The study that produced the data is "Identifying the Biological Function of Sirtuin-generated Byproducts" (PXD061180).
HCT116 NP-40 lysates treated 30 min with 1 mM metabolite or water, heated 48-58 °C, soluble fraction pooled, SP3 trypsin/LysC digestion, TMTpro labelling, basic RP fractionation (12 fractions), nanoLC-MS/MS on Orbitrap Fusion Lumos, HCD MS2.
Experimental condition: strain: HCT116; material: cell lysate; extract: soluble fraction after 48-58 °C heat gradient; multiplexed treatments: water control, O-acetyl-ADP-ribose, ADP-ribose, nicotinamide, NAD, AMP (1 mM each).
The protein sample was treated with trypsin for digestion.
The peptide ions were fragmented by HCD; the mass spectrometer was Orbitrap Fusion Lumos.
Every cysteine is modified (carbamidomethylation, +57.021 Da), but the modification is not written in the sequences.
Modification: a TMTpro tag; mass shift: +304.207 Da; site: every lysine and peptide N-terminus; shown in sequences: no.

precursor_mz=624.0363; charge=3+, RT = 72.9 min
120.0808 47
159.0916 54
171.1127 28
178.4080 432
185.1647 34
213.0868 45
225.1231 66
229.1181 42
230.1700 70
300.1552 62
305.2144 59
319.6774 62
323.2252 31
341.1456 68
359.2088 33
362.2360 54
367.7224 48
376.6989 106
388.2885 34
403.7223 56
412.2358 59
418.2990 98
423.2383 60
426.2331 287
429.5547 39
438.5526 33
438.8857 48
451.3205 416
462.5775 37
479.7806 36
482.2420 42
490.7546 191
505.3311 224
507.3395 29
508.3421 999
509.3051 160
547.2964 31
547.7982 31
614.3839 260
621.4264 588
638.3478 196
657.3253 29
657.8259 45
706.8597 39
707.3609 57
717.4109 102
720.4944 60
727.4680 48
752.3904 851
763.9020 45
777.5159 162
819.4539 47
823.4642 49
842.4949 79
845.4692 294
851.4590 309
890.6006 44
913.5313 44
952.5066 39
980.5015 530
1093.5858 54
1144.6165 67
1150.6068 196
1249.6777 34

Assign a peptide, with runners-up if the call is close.
GFENVELGVIGK, secure

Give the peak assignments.
m/z 508.3421: y2+
m/z 752.3904: b4+
m/z 621.4264: y3+
m/z 980.5015: b6+
m/z 451.3205: y1+
m/z 851.4590: b5+
m/z 638.3478: b3+
m/z 1150.6068: b8+
m/z 777.5159: y5+
m/z 509.3051: b2+
m/z 300.1552: int ELG
m/z 720.4944: y4+
m/z 305.2144: whole tag
m/z 1093.5858: b7+
m/z 362.2360: b1+
m/z 823.4642: a5+
m/z 120.0808: imm F
m/z 890.6006: y6+
m/z 229.1181: int VE
m/z 952.5066: a6+
m/z 1249.6777: b9+
m/z 171.1127: int LG

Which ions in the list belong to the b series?
b1, b2, b3, b4, b5, b6, b7, b8 and b9.